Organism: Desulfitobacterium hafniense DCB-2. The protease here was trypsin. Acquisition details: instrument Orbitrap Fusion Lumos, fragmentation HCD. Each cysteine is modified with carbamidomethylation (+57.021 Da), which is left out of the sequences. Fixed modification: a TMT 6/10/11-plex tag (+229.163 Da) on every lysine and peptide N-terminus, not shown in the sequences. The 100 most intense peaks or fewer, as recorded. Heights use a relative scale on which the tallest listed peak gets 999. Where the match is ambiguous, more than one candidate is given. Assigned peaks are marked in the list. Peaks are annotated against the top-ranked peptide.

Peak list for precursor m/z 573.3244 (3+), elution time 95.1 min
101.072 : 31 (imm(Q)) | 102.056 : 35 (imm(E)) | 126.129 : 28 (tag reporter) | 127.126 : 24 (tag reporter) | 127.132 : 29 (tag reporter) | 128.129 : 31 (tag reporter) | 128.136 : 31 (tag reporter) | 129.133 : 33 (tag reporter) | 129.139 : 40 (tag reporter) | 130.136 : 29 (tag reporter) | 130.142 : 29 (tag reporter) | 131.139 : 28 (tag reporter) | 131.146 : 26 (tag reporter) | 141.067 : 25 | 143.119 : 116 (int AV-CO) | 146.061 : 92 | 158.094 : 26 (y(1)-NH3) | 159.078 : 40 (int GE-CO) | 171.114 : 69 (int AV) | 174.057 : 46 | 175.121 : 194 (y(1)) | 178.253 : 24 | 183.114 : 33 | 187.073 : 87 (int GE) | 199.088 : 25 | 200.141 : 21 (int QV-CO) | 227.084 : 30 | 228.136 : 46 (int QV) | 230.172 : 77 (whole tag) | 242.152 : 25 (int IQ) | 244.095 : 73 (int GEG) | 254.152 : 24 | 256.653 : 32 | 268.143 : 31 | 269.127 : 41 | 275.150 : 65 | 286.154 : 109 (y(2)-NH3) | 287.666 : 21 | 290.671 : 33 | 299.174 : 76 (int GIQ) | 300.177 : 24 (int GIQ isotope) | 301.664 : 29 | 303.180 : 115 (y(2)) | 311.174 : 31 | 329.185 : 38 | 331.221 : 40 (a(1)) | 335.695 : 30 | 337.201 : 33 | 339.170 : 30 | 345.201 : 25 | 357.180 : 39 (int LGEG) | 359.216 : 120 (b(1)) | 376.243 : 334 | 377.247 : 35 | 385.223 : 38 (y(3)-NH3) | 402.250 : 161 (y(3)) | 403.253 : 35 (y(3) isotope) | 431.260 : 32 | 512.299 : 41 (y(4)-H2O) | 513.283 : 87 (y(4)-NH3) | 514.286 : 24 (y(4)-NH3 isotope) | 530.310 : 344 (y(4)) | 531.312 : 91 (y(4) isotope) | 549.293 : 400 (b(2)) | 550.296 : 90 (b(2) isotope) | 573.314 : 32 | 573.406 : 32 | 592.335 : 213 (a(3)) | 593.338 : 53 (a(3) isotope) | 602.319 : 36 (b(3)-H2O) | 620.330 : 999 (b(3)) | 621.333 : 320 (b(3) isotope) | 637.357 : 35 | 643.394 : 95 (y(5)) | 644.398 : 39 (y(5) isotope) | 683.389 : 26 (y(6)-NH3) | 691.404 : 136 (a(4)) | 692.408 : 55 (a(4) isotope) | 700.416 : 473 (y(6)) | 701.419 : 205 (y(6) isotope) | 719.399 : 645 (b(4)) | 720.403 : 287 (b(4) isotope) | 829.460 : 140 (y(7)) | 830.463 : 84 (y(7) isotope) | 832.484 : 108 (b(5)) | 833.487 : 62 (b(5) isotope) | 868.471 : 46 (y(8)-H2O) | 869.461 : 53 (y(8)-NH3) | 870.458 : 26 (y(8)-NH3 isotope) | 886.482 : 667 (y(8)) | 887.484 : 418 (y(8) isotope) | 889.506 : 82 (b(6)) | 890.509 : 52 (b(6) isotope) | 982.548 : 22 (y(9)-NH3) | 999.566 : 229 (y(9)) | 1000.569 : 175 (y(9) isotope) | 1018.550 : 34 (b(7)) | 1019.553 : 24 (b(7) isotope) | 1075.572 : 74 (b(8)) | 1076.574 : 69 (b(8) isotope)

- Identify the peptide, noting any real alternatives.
  EW[Trp->Kynurenin]AVLGEGIQVQR (90%)

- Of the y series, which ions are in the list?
  y1, y2, y3, y4, y5, y6, y7, y8 and y9.

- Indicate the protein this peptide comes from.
  Methionine--tRNA ligase (metG, B8FY31), residues 486 to 498.